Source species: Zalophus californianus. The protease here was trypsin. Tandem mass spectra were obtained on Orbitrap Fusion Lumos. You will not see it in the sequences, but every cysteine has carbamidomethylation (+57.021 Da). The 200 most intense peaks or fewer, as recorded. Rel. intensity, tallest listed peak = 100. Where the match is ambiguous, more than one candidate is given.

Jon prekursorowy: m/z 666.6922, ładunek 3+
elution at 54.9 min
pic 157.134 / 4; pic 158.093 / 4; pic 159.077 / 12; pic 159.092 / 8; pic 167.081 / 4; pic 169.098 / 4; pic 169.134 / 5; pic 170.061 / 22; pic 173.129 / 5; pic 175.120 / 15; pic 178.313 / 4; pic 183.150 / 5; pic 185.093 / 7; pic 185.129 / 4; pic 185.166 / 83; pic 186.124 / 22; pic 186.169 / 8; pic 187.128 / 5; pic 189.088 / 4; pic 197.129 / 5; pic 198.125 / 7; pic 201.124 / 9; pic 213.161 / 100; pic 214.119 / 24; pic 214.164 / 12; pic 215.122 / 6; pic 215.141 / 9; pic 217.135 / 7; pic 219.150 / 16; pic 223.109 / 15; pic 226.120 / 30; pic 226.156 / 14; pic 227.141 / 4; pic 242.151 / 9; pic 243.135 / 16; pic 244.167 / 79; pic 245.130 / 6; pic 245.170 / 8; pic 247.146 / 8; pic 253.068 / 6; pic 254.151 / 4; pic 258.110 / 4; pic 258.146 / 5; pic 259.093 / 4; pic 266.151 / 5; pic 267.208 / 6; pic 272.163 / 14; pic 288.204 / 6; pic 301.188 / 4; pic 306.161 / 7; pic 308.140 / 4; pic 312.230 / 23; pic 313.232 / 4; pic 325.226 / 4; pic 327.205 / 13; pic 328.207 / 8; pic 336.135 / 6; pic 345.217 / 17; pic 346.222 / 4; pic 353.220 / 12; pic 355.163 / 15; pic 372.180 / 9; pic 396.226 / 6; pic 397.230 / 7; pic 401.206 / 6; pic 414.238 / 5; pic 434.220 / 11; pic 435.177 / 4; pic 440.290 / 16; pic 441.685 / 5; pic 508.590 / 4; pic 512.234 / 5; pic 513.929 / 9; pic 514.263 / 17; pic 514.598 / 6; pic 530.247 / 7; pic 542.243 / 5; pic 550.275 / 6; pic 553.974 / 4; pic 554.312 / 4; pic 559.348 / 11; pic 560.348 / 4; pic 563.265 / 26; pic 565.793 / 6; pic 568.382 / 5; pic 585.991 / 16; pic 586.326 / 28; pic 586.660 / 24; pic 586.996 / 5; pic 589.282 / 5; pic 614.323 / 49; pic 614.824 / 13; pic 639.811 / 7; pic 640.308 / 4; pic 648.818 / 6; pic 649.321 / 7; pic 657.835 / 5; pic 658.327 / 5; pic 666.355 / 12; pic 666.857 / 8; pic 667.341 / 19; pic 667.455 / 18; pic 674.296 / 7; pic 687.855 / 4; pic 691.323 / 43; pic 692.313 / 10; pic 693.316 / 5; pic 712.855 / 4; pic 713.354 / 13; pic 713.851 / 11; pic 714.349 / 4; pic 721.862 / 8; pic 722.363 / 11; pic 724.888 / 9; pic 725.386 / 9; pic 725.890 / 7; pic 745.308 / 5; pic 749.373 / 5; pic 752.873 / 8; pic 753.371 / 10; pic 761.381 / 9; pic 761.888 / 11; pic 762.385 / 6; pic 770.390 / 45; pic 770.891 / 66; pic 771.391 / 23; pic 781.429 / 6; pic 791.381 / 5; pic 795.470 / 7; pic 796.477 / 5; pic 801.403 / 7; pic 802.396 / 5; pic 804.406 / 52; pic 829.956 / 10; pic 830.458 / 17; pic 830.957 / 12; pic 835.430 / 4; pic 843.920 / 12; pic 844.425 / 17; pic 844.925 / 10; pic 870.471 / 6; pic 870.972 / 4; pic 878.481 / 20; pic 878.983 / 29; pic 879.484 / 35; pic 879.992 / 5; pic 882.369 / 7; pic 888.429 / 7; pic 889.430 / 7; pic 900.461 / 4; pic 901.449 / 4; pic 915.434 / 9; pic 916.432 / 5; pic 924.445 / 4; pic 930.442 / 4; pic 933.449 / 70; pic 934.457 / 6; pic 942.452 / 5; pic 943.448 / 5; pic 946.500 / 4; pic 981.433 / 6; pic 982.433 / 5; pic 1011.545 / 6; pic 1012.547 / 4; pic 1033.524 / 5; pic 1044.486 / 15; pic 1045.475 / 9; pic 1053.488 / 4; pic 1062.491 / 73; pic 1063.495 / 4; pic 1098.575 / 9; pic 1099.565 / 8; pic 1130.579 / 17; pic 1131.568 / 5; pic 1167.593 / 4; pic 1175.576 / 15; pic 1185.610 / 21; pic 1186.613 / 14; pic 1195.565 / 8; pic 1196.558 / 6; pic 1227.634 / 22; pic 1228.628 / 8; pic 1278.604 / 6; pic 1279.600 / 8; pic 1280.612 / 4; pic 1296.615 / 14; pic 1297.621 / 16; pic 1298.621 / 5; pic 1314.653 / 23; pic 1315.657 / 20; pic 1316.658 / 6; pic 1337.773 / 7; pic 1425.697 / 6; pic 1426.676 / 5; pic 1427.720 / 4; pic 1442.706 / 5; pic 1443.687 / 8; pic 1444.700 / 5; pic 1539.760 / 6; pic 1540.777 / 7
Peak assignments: 213.161 -> b2; 185.166 -> a2; 244.167 -> y2; 770.891 -> b14²⁺; 770.390 -> y14²⁺; 312.230 -> b3; 771.391 -> b14²⁺ iso1; 1314.653 -> y12; 1185.610 -> y11; 1315.657 -> y12 iso1; 844.425 -> y15²⁺ iso1; 345.217 -> y3; 440.290 -> y4-H2O; 1297.621 -> y12-NH3; 355.163 -> internal PQE; 1186.613 -> y11 iso1; 226.156 -> y2-H2O; 713.354 -> y13-NH3²⁺; 327.205 -> y3-H2O; 214.164 -> b2 iso1; 843.920 -> y15²⁺; 559.348 -> y5; 722.363 -> y13²⁺ iso1; 713.851 -> y13-NH3²⁺ iso1; 761.888 -> b14-H2O²⁺; 844.925 -> y15²⁺ iso2; 1098.575 -> y10; 761.381 -> y14-H2O²⁺; 245.170 -> y2 iso1; 721.862 -> y13²⁺; 186.169 -> a2 iso1; 1540.777 -> b14; 795.470 -> y7; 649.321 -> y12-NH3²⁺; 1011.545 -> y9; 762.385 -> b14-H2O²⁺ iso1; 648.818 -> y12-H2O²⁺; 1316.658 -> y12 iso2; 1539.760 -> y14; 1425.697 -> y13-NH3; 657.835 -> y12²⁺; 1442.706 -> y13; 1298.621 -> y12-NH3 iso1; 796.477 -> y7 iso1; 712.855 -> y13-H2O²⁺; 714.349 -> y13-NH3²⁺ iso2; 1012.547 -> y9 iso1; 1167.593 -> y11-H2O; 227.141 -> y2-NH3; 313.232 -> b3 iso1; 346.222 -> y3 iso1; 560.348 -> y5 iso1
Proposed peptides: {"VLVFPQESSTDHVTLTPK": 0.99}
Chemical formula: C90H144N22O29
Calculated mass: 1997.0470 Da
Explained intensity: 36%
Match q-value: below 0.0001
Precursor neutral mass: 1997.055 Da